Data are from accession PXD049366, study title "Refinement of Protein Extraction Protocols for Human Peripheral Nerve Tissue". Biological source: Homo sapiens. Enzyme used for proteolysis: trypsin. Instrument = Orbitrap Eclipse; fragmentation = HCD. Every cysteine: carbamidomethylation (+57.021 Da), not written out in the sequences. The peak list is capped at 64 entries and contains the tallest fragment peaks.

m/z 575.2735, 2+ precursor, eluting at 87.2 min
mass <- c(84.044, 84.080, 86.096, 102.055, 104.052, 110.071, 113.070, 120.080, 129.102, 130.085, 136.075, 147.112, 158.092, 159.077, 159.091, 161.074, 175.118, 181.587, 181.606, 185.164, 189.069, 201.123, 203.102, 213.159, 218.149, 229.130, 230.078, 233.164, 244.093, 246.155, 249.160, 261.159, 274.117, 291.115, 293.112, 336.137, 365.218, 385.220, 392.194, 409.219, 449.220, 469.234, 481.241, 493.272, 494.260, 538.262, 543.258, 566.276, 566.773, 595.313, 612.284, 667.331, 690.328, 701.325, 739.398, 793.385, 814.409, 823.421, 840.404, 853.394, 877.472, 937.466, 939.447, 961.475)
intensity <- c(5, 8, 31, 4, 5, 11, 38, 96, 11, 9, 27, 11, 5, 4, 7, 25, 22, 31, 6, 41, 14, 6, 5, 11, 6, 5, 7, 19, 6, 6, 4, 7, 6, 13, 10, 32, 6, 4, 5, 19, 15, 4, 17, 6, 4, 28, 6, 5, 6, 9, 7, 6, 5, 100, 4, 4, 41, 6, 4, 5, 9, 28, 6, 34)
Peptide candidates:
1. GMFLYEYAR	99%
Modified residues: none; Formula: C54H76N12O14S; Calculated mass: 1148.5325 Da; Mass error: -0.0 ppm; Intensity explained: 61%; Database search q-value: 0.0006; From protein: Albumin (ALB, P02768); Location: 352-360; Species: Homo sapiens; Neutral mass: 1148.532 Da; Residues the ladder does not order: G1-M2
Annotated peaks:
- immonium E-H2O, 84.044
- immonium L/I, 86.096
- immonium E, 102.055
- immonium M, 104.052
- immonium F, 120.080
- immonium Y, 136.075
- y1-NH3, 158.092
- a2, 161.074
- y1, 175.118
- b2, 189.069
- y2-NH3, 229.130
- internal FL-CO, 233.164
- y2, 246.155
- internal FL, 261.159
- internal YE, 293.112
- b3, 336.137
- y3-NH3, 392.194
- y3, 409.219
- b4, 449.220
- y7^2+, 481.241
- y4, 538.262
- b5, 612.284
- y5, 701.325
- y6, 814.409
- y7, 961.475